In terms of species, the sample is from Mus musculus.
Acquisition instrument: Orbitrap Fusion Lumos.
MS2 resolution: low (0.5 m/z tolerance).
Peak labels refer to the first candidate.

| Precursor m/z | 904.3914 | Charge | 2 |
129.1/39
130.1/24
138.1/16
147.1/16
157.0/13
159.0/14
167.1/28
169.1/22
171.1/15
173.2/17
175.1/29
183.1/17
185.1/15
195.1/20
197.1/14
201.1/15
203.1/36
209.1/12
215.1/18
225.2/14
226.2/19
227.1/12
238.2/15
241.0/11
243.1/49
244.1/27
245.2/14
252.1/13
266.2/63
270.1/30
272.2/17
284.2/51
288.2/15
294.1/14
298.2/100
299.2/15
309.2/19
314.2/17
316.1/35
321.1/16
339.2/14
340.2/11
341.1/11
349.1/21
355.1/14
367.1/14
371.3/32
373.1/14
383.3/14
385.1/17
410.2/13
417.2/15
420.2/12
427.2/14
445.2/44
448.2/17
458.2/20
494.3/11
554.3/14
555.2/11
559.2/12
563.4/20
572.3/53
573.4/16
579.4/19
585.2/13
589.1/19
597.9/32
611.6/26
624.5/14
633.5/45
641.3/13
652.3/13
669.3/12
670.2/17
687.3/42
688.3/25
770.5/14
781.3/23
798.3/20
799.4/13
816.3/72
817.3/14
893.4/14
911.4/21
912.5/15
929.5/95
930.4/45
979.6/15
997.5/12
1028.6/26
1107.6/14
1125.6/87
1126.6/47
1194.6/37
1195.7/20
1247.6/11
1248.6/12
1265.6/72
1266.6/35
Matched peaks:
y1 147.1
y2 284.2
y3 371.3
y4 458.2
y5 572.3
y6 687.3
y7 816.3
y8 929.5
y9 1028.6
y10 1125.6
y10++ 563.4
b2 203.1
b3 316.1
b4 445.2
y1-H2O 129.1
y2-H2O 266.2
y6-H2O 669.3
y8-H2O 911.4
y10-H2O 1107.6
y11-H3PO4 1194.6
y11-H3PO4++ 597.9
y12-H3PO4 1265.6
y12-H3PO4++ 633.5
b2-H2O 185.1
b3-H2O 298.2
b4-H2O 427.2
b6-H3PO4 585.2
b8-H3PO4 781.3
a2 175.1
a3 288.2
a4 417.2
y5-H2O or y10-H2O++ 554.3
y5 13C 573.4
y7 13C 817.3
y8-H2O 13C 912.5
y8 13C 930.4
y10 13C 1126.6
y11-H3PO4 13C 1195.7
y12-H3PO4 13C 1266.6
Candidate sequences:
  DSLEAS(ph)PVLEDNSSHK [99%]
Molecular formula: C71H115N20O33P; Calculated monoisotopic mass: 1806.7673 Da; Mass error: +0.5 ppm; Source protein: Ankyrin-2 (Ank2, Q8C8R3); Order not fixed by the main ion series: D1-S2, A5-S6